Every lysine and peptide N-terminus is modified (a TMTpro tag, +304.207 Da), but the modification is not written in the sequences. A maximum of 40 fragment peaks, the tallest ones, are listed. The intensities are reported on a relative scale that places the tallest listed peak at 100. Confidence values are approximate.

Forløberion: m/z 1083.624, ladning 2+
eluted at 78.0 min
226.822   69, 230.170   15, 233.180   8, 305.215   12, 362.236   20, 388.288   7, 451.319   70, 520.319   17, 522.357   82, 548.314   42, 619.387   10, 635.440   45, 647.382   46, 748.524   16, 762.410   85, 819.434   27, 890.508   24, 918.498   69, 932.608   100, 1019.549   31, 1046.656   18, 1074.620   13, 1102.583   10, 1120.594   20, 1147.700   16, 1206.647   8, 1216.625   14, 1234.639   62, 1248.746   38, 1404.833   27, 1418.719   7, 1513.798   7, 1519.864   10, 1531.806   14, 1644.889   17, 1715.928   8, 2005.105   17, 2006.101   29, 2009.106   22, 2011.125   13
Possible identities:
1. GWVDGVTTNPSLIAK [99%]
Modifications: only the fixed ones; Formula: C86[13C]14H162N20[15N]4O28; Monoisotopic mass: 2165.2341 Da; Intensity explained: 85%; From protein: Probable transaldolase (tal, Q6MRM6); Neutral mass: 2165.233 Da
Fragment annotation: whole tag (305.215); b1+ (362.236); y1+ (451.319); a2+ (520.319); y2+ (522.357); b2+ (548.314); a3+ (619.387); y3+ (635.440); b3+ (647.382); y4+ (748.524); b4+ (762.410); b5+ (819.434); a6+ (890.508); b6+ (918.498); y6+ (932.608); b7+ (1019.549); y7+ (1046.656); parent-H2O++ (1074.620); b8-H2O+ (1102.583); b8+ (1120.594); y8+ (1147.700); a9+ (1206.647); b9-H2O+ (1216.625); b9+ (1234.639); y9+ (1248.746); y11+ (1404.833); b11+ (1418.719); b12-H2O+ (1513.798); y12+ (1519.864); b12+ (1531.806); b13+ (1644.889); b14+ (1715.928)

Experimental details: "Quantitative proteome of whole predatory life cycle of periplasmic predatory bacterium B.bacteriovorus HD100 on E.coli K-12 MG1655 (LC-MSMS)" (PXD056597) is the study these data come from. Taxon: Bdellovibrio bacteriovorus HD100. Digestion of the proteins employed trypsin. The instrument in this experiment was Orbitrap Fusion Lumos.